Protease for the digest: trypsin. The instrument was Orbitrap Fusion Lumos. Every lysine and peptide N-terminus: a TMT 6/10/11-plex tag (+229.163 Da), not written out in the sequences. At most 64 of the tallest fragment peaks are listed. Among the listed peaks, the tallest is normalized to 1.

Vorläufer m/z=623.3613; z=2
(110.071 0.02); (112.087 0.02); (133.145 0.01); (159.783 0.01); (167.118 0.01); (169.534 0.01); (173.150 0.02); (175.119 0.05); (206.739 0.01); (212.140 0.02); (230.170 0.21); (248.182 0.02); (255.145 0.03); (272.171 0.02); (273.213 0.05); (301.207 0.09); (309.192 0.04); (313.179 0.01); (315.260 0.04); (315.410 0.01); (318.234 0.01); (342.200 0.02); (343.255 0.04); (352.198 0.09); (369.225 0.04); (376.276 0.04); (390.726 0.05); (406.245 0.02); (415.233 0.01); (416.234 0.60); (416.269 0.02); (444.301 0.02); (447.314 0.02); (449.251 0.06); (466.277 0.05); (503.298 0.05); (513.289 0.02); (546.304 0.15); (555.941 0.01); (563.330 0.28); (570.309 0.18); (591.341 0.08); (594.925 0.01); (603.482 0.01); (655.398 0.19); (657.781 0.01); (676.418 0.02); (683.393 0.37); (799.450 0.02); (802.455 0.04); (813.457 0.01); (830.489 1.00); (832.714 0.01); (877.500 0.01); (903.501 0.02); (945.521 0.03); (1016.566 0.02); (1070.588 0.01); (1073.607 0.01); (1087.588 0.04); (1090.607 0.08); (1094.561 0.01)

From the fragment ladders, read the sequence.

The neutral mass is 1244.708 Da for the 2+ precursor at m/z 623.3613.

y ladder (C-terminus first), start = water + proton (19.018):
y1 175.119: +156.101 = R
y2 272.171: +97.052 = P
y3 369.225: +97.054 = P
y4 466.277: +97.052 = P
y5 563.330: +97.053 = P
y6 676.418: +113.088 = L/I
y8 830.489: +154.071 = a gap consistent with G + P
y9 945.521: +115.032 = D
End of the y ladder to MH+: 300.19 = A with the terminal +229.16

b ladder from the N-terminus, baseline proton = 1.007:
b1 301.207: +300.200 = A with the terminal +229.16
b2 416.234: +115.027 = D
b3 513.289: +97.055 = P
b4 570.309: +57.020 = G
b5 683.393: +113.084 = L/I
b7 877.500: +194.107 = a mass that would fit P + P
From the last b ion to the whole peptide (MH+, less water): 350.20 = an unread stretch

The match is ADPGIPPPPR (calculated mass 1244.708 Da). These steps cannot tell L from I.

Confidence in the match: 0.99
Ions assigned: 830.489 y8, 416.234 b2, 683.393 b5, 563.330 y5, 230.170 tag ion, 655.398 a5, 570.309 b4, 546.304 y5-17, 352.198 y3-17, 301.207 b1, 449.251 y4-17, 273.213 a1, 466.277 y4, 175.119 y1, 369.225 y3, 945.521 y9, 255.145 y2-17, 676.418 y6, 272.171 y2, 513.289 b3, 112.087 R-17 immonium, 813.457 y8-17, 877.500 b7